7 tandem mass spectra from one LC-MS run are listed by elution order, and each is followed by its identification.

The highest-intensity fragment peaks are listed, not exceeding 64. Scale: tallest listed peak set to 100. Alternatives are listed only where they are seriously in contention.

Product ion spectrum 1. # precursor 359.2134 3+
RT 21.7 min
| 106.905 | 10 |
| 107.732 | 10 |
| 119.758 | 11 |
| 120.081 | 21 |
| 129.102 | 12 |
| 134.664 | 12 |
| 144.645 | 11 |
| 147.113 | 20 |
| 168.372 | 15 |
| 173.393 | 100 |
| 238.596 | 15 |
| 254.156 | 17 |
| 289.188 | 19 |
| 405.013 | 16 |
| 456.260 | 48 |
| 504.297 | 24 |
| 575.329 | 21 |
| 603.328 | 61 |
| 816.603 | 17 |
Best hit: LRGEFIAAAK
Probability correct: 0.90
Modifications: none; Calculated monoisotopic mass: 1074.6186 Da; From protein: Pup--protein ligase (pafA, A0A0D8FXC5)
Peaks accounted for:
| 106.905 | 10 | [n/a]
| 107.732 | 10 | [n/a]
| 119.758 | 11 | [n/a]
| 120.081 | 21 | [immonium F]
| 129.102 | 12 | [y1-H2O+]
| 134.664 | 12 | [n/a]
| 144.645 | 11 | [n/a]
| 147.113 | 20 | [y1+]
| 168.372 | 15 | [n/a]
| 173.393 | 100 | [n/a]
| 238.596 | 15 | [n/a]
| 254.156 | 17 | [n/a]
| 289.188 | 19 | [y3+]
| 405.013 | 16 | [n/a]
| 456.260 | 48 | [b4+]
| 504.297 | 24 | [n/a]
| 575.329 | 21 | [a5+]
| 603.328 | 61 | [b5+]
| 816.603 | 17 | [n/a]

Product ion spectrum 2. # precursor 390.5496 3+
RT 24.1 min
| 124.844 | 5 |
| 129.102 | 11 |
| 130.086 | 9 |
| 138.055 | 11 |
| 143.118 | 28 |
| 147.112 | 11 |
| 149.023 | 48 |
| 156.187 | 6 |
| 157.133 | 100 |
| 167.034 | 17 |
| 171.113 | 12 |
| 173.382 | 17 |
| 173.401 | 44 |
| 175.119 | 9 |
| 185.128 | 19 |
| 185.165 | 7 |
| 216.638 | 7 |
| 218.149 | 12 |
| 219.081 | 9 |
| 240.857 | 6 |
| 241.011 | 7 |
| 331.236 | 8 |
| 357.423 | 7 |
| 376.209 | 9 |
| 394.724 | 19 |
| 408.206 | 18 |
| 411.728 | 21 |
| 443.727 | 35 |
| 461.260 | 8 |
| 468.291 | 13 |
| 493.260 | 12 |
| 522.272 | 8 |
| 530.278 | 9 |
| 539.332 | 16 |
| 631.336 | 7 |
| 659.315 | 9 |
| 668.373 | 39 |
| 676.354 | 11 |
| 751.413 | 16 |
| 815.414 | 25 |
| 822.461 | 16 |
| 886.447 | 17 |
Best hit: AIVAM(+15.99)EAHLAK
Probability correct: 0.99
Modifications: oxidation on M5; Calculated monoisotopic mass: 1168.6274 Da; From protein: Foldase protein PrsA (prsA, A0A0D8FUV8)
Peaks accounted for:
| 124.844 | 5 | [n/a]
| 129.102 | 11 | [y1-H2O+]
| 130.086 | 9 | [y1-NH3+]
| 138.055 | 11 | [n/a]
| 143.118 | 28 | [int VA-CO]
| 147.112 | 11 | [y1+]
| 149.023 | 48 | [n/a]
| 156.187 | 6 | [n/a]
| 157.133 | 100 | [a2+]
| 167.034 | 17 | [n/a]
| 171.113 | 12 | [int VA]
| 173.382 | 17 | [n/a]
| 173.401 | 44 | [n/a]
| 175.119 | 9 | [n/a]
| 185.128 | 19 | [b2+]
| 185.165 | 7 | [n/a]
| 216.638 | 7 | [n/a]
| 218.149 | 12 | [y2+]
| 219.081 | 9 | [int AM(+15.99)]
| 240.857 | 6 | [n/a]
| 241.011 | 7 | [n/a]
| 331.236 | 8 | [y3+]
| 357.423 | 7 | [n/a]
| 376.209 | 9 | [y7-CH4SO++]
| 394.724 | 19 | [n/a]
| 408.206 | 18 | [y7++]
| 411.728 | 21 | [y8-CH4SO++]
| 443.727 | 35 | [y8++]
| 461.260 | 8 | [y9-CH4SO++]
| 468.291 | 13 | [y4+]
| 493.260 | 12 | [y9++]
| 522.272 | 8 | [n/a]
| 530.278 | 9 | [n/a]
| 539.332 | 16 | [y5+]
| 631.336 | 7 | [n/a]
| 659.315 | 9 | [n/a]
| 668.373 | 39 | [y6+]
| 676.354 | 11 | [n/a]
| 751.413 | 16 | [y7-CH4SO+]
| 815.414 | 25 | [y7+]
| 822.461 | 16 | [n/a]
| 886.447 | 17 | [y8+]

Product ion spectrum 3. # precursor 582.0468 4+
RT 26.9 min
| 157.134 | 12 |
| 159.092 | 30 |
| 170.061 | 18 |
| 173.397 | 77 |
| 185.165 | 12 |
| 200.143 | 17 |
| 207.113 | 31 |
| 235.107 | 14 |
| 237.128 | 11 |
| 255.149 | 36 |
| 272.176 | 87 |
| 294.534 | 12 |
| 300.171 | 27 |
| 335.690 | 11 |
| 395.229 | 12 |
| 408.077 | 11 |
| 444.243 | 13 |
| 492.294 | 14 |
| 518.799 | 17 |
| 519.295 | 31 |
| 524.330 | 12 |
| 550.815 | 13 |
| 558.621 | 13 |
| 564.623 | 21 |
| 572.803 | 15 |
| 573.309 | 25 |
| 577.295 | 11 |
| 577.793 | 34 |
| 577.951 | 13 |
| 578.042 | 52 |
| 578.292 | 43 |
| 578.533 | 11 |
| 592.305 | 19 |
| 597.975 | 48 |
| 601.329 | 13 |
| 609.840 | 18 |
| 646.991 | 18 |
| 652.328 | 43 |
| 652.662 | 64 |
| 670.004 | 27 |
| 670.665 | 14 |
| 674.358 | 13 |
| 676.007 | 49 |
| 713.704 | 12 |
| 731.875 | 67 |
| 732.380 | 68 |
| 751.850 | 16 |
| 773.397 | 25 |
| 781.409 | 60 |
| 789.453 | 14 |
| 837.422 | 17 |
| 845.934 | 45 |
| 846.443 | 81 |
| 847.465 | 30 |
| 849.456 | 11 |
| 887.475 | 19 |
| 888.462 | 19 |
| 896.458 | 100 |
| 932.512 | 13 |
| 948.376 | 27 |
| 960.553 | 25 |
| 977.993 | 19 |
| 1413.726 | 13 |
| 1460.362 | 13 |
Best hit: WLAYTEVDESKVDQHHIVR
Probability correct: 0.99
Modifications: none; Calculated monoisotopic mass: 2324.1549 Da; From protein: Prolyl tripeptidyl peptidase (ptpA2, A0A0D8FVB9)
Peaks accounted for:
| 157.134 | 12 | [n/a]
| 159.092 | 30 | [immonium W]
| 170.061 | 18 | [n/a]
| 173.397 | 77 | [n/a]
| 185.165 | 12 | [n/a]
| 200.143 | 17 | [n/a]
| 207.113 | 31 | [int AY-CO]
| 235.107 | 14 | [int AY]
| 237.128 | 11 | [n/a]
| 255.149 | 36 | [n/a]
| 272.176 | 87 | [a2+]
| 294.534 | 12 | [n/a]
| 300.171 | 27 | [b2+]
| 335.690 | 11 | [n/a]
| 395.229 | 12 | [y6++]
| 408.077 | 11 | [n/a]
| 444.243 | 13 | [n/a]
| 492.294 | 14 | [n/a]
| 518.799 | 17 | [n/a]
| 519.295 | 31 | [n/a]
| 524.330 | 12 | [y4+]
| 550.815 | 13 | [n/a]
| 558.621 | 13 | [n/a]
| 564.623 | 21 | [n/a]
| 572.803 | 15 | [n/a]
| 573.309 | 25 | [n/a]
| 577.295 | 11 | [n/a]
| 577.793 | 34 | [parent-NH3++++]
| 577.951 | 13 | [n/a]
| 578.042 | 52 | [parent-NH3++++ isotope]
| 578.292 | 43 | [parent-NH3++++ 2nd isotope]
| 578.533 | 11 | [n/a]
| 592.305 | 19 | [n/a]
| 597.975 | 48 | [y15+++]
| 601.329 | 13 | [y10-NH3++]
| 609.840 | 18 | [y10++]
| 646.991 | 18 | [n/a]
| 652.328 | 43 | [y16+++]
| 652.662 | 64 | [y16+++ isotope]
| 670.004 | 27 | [n/a]
| 670.665 | 14 | [n/a]
| 674.358 | 13 | [y11++]
| 676.007 | 49 | [y17+++]
| 713.704 | 12 | [y18+++]
| 731.875 | 67 | [y12++]
| 732.380 | 68 | [y12++ isotope]
| 751.850 | 16 | [n/a]
| 773.397 | 25 | [n/a]
| 781.409 | 60 | [y13++]
| 789.453 | 14 | [y6+]
| 837.422 | 17 | [y14-NH3++]
| 845.934 | 45 | [y14++]
| 846.443 | 81 | [y14++ isotope]
| 847.465 | 30 | [n/a]
| 849.456 | 11 | [n/a]
| 887.475 | 19 | [n/a]
| 888.462 | 19 | [n/a]
| 896.458 | 100 | [y15++]
| 932.512 | 13 | [n/a]
| 948.376 | 27 | [n/a]
| 960.553 | 25 | [n/a]
| 977.993 | 19 | [y16++]
| 1413.726 | 13 | [n/a]
| 1460.362 | 13 | [n/a]

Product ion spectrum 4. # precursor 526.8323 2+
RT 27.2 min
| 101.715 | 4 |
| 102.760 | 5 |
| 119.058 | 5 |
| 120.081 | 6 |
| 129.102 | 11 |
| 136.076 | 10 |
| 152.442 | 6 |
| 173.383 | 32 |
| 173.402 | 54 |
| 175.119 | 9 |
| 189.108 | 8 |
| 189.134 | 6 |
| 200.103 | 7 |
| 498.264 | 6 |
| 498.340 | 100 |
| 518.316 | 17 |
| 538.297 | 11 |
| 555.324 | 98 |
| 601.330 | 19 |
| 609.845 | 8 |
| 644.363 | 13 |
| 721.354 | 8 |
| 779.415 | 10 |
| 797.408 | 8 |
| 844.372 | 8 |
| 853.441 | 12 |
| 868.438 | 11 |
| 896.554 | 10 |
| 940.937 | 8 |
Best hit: RIAVDPLLR
Probability correct: 0.90
Modifications: none; Calculated monoisotopic mass: 1051.6502 Da; From protein: Homoserine kinase (thrB1, A0A0D8FVV6)
Peaks accounted for:
| 101.715 | 4 | [n/a]
| 102.760 | 5 | [n/a]
| 119.058 | 5 | [n/a]
| 120.081 | 6 | [n/a]
| 129.102 | 11 | [n/a]
| 136.076 | 10 | [n/a]
| 152.442 | 6 | [n/a]
| 173.383 | 32 | [n/a]
| 173.402 | 54 | [n/a]
| 175.119 | 9 | [y1+]
| 189.108 | 8 | [n/a]
| 189.134 | 6 | [n/a]
| 200.103 | 7 | [n/a]
| 498.264 | 6 | [n/a]
| 498.340 | 100 | [y4+]
| 518.316 | 17 | [parent-NH3++]
| 538.297 | 11 | [b5-NH3+]
| 555.324 | 98 | [b5+]
| 601.330 | 19 | [n/a]
| 609.845 | 8 | [n/a]
| 644.363 | 13 | [n/a]
| 721.354 | 8 | [n/a]
| 779.415 | 10 | [n/a]
| 797.408 | 8 | [n/a]
| 844.372 | 8 | [n/a]
| 853.441 | 12 | [n/a]
| 868.438 | 11 | [n/a]
| 896.554 | 10 | [y8+]
| 940.937 | 8 | [n/a]

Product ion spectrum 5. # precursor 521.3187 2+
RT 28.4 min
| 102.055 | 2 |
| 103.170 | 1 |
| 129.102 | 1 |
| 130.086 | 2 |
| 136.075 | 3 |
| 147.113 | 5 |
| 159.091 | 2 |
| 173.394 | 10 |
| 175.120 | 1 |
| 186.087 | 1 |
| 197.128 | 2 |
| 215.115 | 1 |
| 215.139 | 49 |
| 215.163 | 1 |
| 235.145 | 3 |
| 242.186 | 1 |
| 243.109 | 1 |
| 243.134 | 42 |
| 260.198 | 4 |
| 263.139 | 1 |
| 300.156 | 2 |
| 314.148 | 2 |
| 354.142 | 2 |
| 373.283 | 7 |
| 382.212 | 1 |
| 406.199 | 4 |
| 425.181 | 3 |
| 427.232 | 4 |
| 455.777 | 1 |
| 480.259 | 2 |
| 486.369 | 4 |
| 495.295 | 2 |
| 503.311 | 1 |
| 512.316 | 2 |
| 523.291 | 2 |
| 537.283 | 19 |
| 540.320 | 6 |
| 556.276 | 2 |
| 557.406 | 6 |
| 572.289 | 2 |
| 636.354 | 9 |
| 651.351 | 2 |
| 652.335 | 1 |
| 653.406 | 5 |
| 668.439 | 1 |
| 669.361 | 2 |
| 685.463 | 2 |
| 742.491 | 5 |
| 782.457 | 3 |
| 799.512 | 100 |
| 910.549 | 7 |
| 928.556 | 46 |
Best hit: IEGGQALLLK
Probability correct: 0.99
Modifications: none; Calculated monoisotopic mass: 1040.6230 Da; From protein: SsrA-binding protein (smpB, A0A0D8FUX3)
Peaks accounted for:
| 102.055 | 2 | [immonium E]
| 103.170 | 1 | [n/a]
| 129.102 | 1 | [y1-H2O+]
| 130.086 | 2 | [y1-NH3+]
| 136.075 | 3 | [n/a]
| 147.113 | 5 | [y1+]
| 159.091 | 2 | [n/a]
| 173.394 | 10 | [n/a]
| 175.120 | 1 | [n/a]
| 186.087 | 1 | [int GQ]
| 197.128 | 2 | [n/a]
| 215.115 | 1 | [n/a]
| 215.139 | 49 | [a2+]
| 215.163 | 1 | [n/a]
| 235.145 | 3 | [n/a]
| 242.186 | 1 | [y2-H2O+]
| 243.109 | 1 | [int GGQ]
| 243.134 | 42 | [b2+]
| 260.198 | 4 | [y2+]
| 263.139 | 1 | [n/a]
| 300.156 | 2 | [b3+]
| 314.148 | 2 | [int GGQA]
| 354.142 | 2 | [n/a]
| 373.283 | 7 | [y3+]
| 382.212 | 1 | [n/a]
| 406.199 | 4 | [n/a]
| 425.181 | 3 | [n/a]
| 427.232 | 4 | [n/a]
| 455.777 | 1 | [y9-H2O++]
| 480.259 | 2 | [n/a]
| 486.369 | 4 | [y4+]
| 495.295 | 2 | [n/a]
| 503.311 | 1 | [n/a]
| 512.316 | 2 | [parent-H2O++]
| 523.291 | 2 | [n/a]
| 537.283 | 19 | [n/a]
| 540.320 | 6 | [n/a]
| 556.276 | 2 | [b6+]
| 557.406 | 6 | [y5+]
| 572.289 | 2 | [n/a]
| 636.354 | 9 | [n/a]
| 651.351 | 2 | [b7-H2O+]
| 652.335 | 1 | [b7-NH3+]
| 653.406 | 5 | [n/a]
| 668.439 | 1 | [y6-NH3+]
| 669.361 | 2 | [b7+]
| 685.463 | 2 | [y6+]
| 742.491 | 5 | [y7+]
| 782.457 | 3 | [b8+]
| 799.512 | 100 | [y8+]
| 910.549 | 7 | [y9-H2O+]
| 928.556 | 46 | [y9+]

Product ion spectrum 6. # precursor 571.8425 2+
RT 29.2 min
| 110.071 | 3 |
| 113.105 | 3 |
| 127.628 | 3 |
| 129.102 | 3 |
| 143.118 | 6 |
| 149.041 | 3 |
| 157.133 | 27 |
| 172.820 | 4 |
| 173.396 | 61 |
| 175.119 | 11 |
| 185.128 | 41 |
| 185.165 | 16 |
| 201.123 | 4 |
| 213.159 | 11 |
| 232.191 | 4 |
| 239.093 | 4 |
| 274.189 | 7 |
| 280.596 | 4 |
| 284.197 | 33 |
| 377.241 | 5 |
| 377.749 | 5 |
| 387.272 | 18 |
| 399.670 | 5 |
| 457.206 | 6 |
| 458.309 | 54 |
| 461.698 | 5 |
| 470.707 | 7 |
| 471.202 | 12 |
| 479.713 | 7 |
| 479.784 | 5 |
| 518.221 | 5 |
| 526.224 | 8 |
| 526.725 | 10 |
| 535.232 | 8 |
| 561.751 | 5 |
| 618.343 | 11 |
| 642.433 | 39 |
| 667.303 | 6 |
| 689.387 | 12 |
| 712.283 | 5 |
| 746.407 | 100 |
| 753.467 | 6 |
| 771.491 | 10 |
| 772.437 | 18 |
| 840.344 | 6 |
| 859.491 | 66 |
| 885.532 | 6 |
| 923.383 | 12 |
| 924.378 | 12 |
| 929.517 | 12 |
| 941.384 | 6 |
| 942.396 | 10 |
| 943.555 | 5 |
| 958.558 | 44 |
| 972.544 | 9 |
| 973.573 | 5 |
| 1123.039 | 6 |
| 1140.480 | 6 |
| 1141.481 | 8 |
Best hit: AIVLGASVGEVK
Probability correct: 0.90
Modifications: none; Calculated monoisotopic mass: 1141.6707 Da; From protein: Dihydrolipoyl dehydrogenase (pdhD1, A0A0D8FUU0)
Peaks accounted for:
| 110.071 | 3 | [n/a]
| 113.105 | 3 | [n/a]
| 127.628 | 3 | [n/a]
| 129.102 | 3 | [y1-H2O+]
| 143.118 | 6 | [n/a]
| 149.041 | 3 | [n/a]
| 157.133 | 27 | [a2+]
| 172.820 | 4 | [n/a]
| 173.396 | 61 | [n/a]
| 175.119 | 11 | [n/a]
| 185.128 | 41 | [b2+]
| 185.165 | 16 | [int IV-CO]
| 201.123 | 4 | [n/a]
| 213.159 | 11 | [int IV]
| 232.191 | 4 | [n/a]
| 239.093 | 4 | [n/a]
| 274.189 | 7 | [n/a]
| 280.596 | 4 | [n/a]
| 284.197 | 33 | [b3+]
| 377.241 | 5 | [n/a]
| 377.749 | 5 | [n/a]
| 387.272 | 18 | [n/a]
| 399.670 | 5 | [n/a]
| 457.206 | 6 | [n/a]
| 458.309 | 54 | [n/a]
| 461.698 | 5 | [n/a]
| 470.707 | 7 | [n/a]
| 471.202 | 12 | [n/a]
| 479.713 | 7 | [n/a]
| 479.784 | 5 | [y10++]
| 518.221 | 5 | [n/a]
| 526.224 | 8 | [n/a]
| 526.725 | 10 | [n/a]
| 535.232 | 8 | [n/a]
| 561.751 | 5 | [n/a]
| 618.343 | 11 | [y6+]
| 642.433 | 39 | [n/a]
| 667.303 | 6 | [n/a]
| 689.387 | 12 | [y7+]
| 712.283 | 5 | [n/a]
| 746.407 | 100 | [y8+]
| 753.467 | 6 | [n/a]
| 771.491 | 10 | [n/a]
| 772.437 | 18 | [n/a]
| 840.344 | 6 | [n/a]
| 859.491 | 66 | [y9+]
| 885.532 | 6 | [n/a]
| 923.383 | 12 | [n/a]
| 924.378 | 12 | [n/a]
| 929.517 | 12 | [n/a]
| 941.384 | 6 | [n/a]
| 942.396 | 10 | [n/a]
| 943.555 | 5 | [n/a]
| 958.558 | 44 | [y10+]
| 972.544 | 9 | [n/a]
| 973.573 | 5 | [n/a]
| 1123.039 | 6 | [n/a]
| 1140.480 | 6 | [n/a]
| 1141.481 | 8 | [n/a]

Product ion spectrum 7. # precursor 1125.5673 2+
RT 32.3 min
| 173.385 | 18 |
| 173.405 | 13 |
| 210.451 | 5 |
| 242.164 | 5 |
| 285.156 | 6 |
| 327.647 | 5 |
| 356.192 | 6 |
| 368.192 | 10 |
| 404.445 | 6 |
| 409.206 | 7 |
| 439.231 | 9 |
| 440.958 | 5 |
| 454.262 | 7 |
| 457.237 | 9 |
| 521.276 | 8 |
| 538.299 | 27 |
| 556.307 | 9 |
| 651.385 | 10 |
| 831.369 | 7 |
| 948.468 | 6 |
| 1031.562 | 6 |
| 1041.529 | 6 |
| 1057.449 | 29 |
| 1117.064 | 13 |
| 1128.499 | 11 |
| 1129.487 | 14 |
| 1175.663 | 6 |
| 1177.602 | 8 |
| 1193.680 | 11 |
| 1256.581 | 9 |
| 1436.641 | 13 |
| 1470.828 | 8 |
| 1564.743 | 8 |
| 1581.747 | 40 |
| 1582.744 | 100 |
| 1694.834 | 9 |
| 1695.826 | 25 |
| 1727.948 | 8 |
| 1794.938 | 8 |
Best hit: AVNATVLPLDKAPEGYSDFDK
Probability correct: 0.90
Modifications: none; Calculated monoisotopic mass: 2249.1216 Da; From protein: Glutathione-independent formaldehyde dehydrogenase (fdhA, A0A0D8FW21)
Peaks accounted for:
| 173.385 | 18 | [n/a]
| 173.405 | 13 | [n/a]
| 210.451 | 5 | [n/a]
| 242.164 | 5 | [n/a]
| 285.156 | 6 | [b3+]
| 327.647 | 5 | [n/a]
| 356.192 | 6 | [b4+]
| 368.192 | 10 | [n/a]
| 404.445 | 6 | [n/a]
| 409.206 | 7 | [y3+]
| 439.231 | 9 | [b5-H2O+]
| 440.958 | 5 | [n/a]
| 454.262 | 7 | [int PLDK]
| 457.237 | 9 | [b5+]
| 521.276 | 8 | [n/a]
| 538.299 | 27 | [b6-H2O+]
| 556.307 | 9 | [b6+]
| 651.385 | 10 | [b7-H2O+]
| 831.369 | 7 | [n/a]
| 948.468 | 6 | [n/a]
| 1031.562 | 6 | [n/a]
| 1041.529 | 6 | [n/a]
| 1057.449 | 29 | [y9+]
| 1117.064 | 13 | [parent-NH3++]
| 1128.499 | 11 | [y10+]
| 1129.487 | 14 | [n/a]
| 1175.663 | 6 | [b12-H2O+]
| 1177.602 | 8 | [n/a]
| 1193.680 | 11 | [b12+]
| 1256.581 | 9 | [y11+]
| 1436.641 | 13 | [n/a]
| 1470.828 | 8 | [n/a]
| 1564.743 | 8 | [y14-NH3+]
| 1581.747 | 40 | [y14+]
| 1582.744 | 100 | [n/a]
| 1694.834 | 9 | [y15+]
| 1695.826 | 25 | [n/a]
| 1727.948 | 8 | [n/a]
| 1794.938 | 8 | [n/a]

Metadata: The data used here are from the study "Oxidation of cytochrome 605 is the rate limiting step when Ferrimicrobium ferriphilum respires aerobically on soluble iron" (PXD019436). This one is from Ferrimicrobium acidiphilum DSM 19497. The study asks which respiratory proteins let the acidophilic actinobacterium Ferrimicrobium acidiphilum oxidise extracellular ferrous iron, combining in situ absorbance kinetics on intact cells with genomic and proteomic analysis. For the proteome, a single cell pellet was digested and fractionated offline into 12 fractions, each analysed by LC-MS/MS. The sample: run type: fraction series; strain: DSM 19497; material: cells; fraction: basic reverse phase fraction 09. Protease for the digest: trypsin. Acquisition: HCD on Orbitrap Fusion.